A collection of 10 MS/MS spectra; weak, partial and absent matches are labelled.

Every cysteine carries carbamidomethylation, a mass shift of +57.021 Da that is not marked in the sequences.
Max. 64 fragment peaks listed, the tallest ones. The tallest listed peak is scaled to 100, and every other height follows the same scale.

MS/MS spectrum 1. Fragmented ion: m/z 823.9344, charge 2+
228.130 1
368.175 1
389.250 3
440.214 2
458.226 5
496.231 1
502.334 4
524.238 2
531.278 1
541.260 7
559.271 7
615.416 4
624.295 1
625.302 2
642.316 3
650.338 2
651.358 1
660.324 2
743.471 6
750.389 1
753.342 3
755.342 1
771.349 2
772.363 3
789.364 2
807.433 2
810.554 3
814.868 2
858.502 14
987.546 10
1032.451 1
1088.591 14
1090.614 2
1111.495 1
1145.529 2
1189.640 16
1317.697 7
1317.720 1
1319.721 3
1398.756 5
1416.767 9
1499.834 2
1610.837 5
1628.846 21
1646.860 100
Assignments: 389.250 -> y2 +K(+86.04)R, 502.334 -> y3 +L, 615.416 -> y4 +I, 743.471 -> y5 +Q, 858.502 -> y6 +D, 987.546 -> y7 +E, 1088.591 -> y8 +T, 1189.640 -> y9 +T, 1317.697 -> y10 +Q, 1416.767 -> y11 +V, 458.226 -> b4, 559.271 -> b5 +T, 660.324 -> b6 +T, 789.364 -> b7 +E, 1032.451 -> b9 +DQ, 1145.529 -> b10 +I, 1398.756 -> y11-H2O, 440.214 -> b4-H2O, 541.260 -> b5-H2O, 771.349 -> b7-H2O, 531.278 -> a5, 1646.860 -> precursor
ID: ETVQTTEDQILK(+86.04)R (fairly confident)

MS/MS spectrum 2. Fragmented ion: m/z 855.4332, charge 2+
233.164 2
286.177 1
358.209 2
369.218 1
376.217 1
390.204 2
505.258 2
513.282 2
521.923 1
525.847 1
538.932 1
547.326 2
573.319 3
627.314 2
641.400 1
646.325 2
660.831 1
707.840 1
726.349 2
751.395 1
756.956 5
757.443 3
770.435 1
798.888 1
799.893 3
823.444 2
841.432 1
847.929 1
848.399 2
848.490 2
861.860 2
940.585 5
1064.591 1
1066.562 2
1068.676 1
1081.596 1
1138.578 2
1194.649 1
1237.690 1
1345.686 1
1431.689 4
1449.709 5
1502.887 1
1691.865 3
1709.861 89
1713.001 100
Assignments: 376.217 -> y4, 513.282 -> y5 +H, 660.831 -> y11^2+, 1449.709 -> y12 +E, 798.888 -> y13^2+ +F, 390.204 -> b3 +LFE, 1066.562 -> b8, 358.209 -> y4-H2O, 1431.689 -> y12-H2O, 770.435 -> b6-H2O, 233.164 -> a2, 1709.861 -> precursor
ID: LFELAK(+86.04)DYMHATGK (tentative)

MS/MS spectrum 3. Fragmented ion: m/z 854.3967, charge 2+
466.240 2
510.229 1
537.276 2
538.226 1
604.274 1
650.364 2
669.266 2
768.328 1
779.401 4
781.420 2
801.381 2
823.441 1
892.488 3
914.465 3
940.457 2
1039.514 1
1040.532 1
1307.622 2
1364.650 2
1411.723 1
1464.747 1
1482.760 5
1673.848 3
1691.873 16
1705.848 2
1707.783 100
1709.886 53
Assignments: 940.457 -> y6, 1039.514 -> y7 +V, 1307.622 -> y9 +HM, 1364.650 -> y10 +G, 538.226 -> b5, 669.266 -> b6 +M, 768.328 -> b7 +V, 510.229 -> a5, 1707.783 -> precursor
ID: DIDGHMVCLDK(+86.04)YR (doubtful)

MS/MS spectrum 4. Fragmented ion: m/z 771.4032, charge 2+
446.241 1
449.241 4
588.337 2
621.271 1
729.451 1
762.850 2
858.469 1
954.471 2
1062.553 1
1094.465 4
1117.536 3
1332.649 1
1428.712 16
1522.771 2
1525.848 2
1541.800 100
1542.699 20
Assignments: 954.471 -> y9, 1117.536 -> y10 +Y, 1428.712 -> y12 +PK(+86.04), 588.337 -> b4, 858.469 -> b7 +AQA, 1062.553 -> b9 +GF, 449.241 -> b8-H2O^2+, 1541.800 -> precursor
ID: LPK(+86.04)YAQAGFEGFK (doubtful)

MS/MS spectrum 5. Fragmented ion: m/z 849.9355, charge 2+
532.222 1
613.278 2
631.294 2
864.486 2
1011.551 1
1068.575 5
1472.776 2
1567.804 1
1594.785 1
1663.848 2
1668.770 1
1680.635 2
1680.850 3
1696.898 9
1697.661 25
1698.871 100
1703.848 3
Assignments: 864.486 -> y7, 1011.551 -> y8 +F, 1068.575 -> y9 +G, 532.222 -> b5, 631.294 -> b6 +V, 613.278 -> b6-H2O, 1698.871 -> precursor
ID: ESISDVGFGM(+15.99)LK(+86.04)SVK (doubtful)

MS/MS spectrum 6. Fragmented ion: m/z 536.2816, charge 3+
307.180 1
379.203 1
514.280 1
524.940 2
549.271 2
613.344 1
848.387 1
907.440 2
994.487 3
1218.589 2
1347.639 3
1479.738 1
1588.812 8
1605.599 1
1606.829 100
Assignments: 549.271 -> y4, 994.487 -> y8, 514.280 -> b4, 613.344 -> b5 +V, 307.180 -> b5^2+, 379.203 -> b7^2+ +SG, 1218.589 -> b10 +SK(+86.04)C, 1347.639 -> b11 +E, 1606.829 -> precursor
ID: KFHTVSGSK(+86.04)CEIK (tentative)

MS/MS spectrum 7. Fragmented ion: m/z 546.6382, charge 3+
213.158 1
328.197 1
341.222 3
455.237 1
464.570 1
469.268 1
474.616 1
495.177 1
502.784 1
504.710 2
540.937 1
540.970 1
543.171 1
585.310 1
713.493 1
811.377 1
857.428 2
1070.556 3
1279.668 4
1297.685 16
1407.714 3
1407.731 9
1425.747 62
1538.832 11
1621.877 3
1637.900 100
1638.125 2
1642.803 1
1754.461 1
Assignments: 1070.556 -> y8, 585.310 -> y9^2+ +V, 1297.685 -> y10 +Q, 1425.747 -> y11 +Q, 1538.832 -> y12 +L, 213.158 -> b2 +VL, 341.222 -> b3 +Q, 469.268 -> b4 +Q, 1279.668 -> y10-H2O, 1407.731 -> y11-H2O, 540.970 -> precursor-NH3^3+, 1637.900 -> precursor
ID: VLQQVK(+86.04)AESEHKR (doubtful); alternatively VLQQVKAESEHK(+86.04)R (doubtful)
These differ only in where the modification sits.

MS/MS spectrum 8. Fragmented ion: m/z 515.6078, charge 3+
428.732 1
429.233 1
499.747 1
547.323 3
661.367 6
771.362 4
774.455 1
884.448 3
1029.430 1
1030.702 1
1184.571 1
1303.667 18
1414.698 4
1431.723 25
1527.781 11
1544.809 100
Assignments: 547.323 -> y3 +WK(+86.04)K, 661.367 -> y4 +N, 774.455 -> y5 +L, 1303.667 -> y9, 1431.723 -> y10 +Q, 771.362 -> b6, 884.448 -> b7 +L, 499.747 -> b8^2+ +N, 1184.571 -> b9 +W, 1414.698 -> y10-NH3, 1544.809 -> precursor
ID: IQERDELNWK(+86.04)K (fairly confident)

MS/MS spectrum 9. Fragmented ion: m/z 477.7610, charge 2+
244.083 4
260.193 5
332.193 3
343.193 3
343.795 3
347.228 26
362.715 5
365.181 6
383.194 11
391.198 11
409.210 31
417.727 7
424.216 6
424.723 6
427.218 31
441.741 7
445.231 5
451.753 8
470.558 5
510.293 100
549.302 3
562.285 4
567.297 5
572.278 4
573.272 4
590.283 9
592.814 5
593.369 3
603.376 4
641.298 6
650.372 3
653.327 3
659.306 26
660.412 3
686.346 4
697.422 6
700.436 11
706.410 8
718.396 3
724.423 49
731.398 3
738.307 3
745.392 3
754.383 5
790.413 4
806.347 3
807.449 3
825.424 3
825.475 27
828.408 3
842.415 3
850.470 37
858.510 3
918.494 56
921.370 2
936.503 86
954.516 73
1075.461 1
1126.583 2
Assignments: 260.193 -> y2 +LK, 347.228 -> y3 +S, 510.293 -> y4 +Y, 724.423 -> y5 +K(+86.04), 362.715 -> y5^2+, 825.475 -> y6 +T, 445.231 -> b3 +ETK(+86.04), 706.410 -> y5-H2O, 807.449 -> y6-H2O, 427.218 -> b3-H2O, 590.283 -> b4-H2O, 954.516 -> precursor
ID: ETK(+86.04)YSLK (fairly confident)

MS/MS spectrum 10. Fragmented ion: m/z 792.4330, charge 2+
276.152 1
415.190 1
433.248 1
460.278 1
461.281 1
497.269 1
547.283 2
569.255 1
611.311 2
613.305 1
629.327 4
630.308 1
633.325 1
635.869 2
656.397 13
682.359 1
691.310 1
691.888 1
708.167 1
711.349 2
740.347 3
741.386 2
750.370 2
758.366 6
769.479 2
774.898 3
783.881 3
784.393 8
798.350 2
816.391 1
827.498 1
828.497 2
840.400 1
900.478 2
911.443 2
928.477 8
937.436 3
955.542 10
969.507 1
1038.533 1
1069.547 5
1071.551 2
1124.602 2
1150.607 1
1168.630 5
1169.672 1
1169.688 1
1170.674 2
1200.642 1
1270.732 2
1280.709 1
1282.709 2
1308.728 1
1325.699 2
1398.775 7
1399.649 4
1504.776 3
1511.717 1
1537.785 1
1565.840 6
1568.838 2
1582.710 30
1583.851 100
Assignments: 276.152 -> y2 +EK, 460.278 -> y4 +AL, 656.397 -> y6 +PV, 769.479 -> y7 +L, 955.542 -> y9 +EG, 1169.672 -> y10 +K(+86.04), 1270.732 -> y11 +T, 635.869 -> y11^2+, 1398.775 -> y12 +Q, 415.190 -> b4, 629.327 -> b5 +K(+86.04), 758.366 -> b6 +E, 928.477 -> b8 +GL, 1124.602 -> b10 +PV, 1308.728 -> b12 +AL, 611.311 -> b5-H2O, 740.347 -> b6-H2O, 798.350 -> b7-NH3, 911.443 -> b8-NH3, 900.478 -> a8
ID: ANQTK(+86.04)EGLPVALEK (fairly confident)

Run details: The sample was prepared from Mus musculus. Proteolysis: trypsin. Measurements were performed with timsTOF Pro as the instrument. Fragment peaks have been charge-reduced to 1+ wherever their charge could be determined.